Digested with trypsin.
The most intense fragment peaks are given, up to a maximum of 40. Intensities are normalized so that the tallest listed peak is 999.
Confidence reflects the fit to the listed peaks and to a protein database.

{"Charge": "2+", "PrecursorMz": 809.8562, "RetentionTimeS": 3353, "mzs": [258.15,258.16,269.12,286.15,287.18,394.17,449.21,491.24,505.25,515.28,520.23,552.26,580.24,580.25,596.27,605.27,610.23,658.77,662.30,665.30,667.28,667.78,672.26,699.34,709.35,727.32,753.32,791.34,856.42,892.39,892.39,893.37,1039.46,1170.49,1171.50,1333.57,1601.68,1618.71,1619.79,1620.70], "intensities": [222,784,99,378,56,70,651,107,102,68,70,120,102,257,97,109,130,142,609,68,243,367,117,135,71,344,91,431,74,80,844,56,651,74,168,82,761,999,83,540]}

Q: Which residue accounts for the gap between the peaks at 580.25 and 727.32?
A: The interval measures 147.07 and matches phenylalanine (F), residue mass 147.07.

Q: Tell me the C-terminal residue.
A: Arginine [R].

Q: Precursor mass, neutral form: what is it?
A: From (m/z − 1.00728) × 2 we get 1617.698 Da.

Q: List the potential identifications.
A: WVYMFTEGNANMR 0.99

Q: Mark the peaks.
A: y4 = 491.24 | y5 = 605.27 | y6 = 662.30 | y7 = 791.34 | y8 = 892.39 | y9 = 1039.46 | y9²⁺ = 520.23 | y10 = 1170.49 | y11 = 1333.57 | y11²⁺ = 667.28 | b2 = 286.15 | b3 = 449.21 | b4 = 580.25 | b5 = 727.32 | y11-NH3²⁺ = 658.77 | a2 = 258.16 | a4 = 552.26 | prec = 1618.71 | y11²⁺ M+1 = 667.78

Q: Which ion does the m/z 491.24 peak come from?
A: The peak at m/z 491.24 is y4: the last 4 residues (ANMR), charge 1+.

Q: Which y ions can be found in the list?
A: y4, y5, y6, y7, y8, y9, y10 and y11.

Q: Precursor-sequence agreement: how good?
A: Calc. m/z 809.8607, error -5.5 ppm.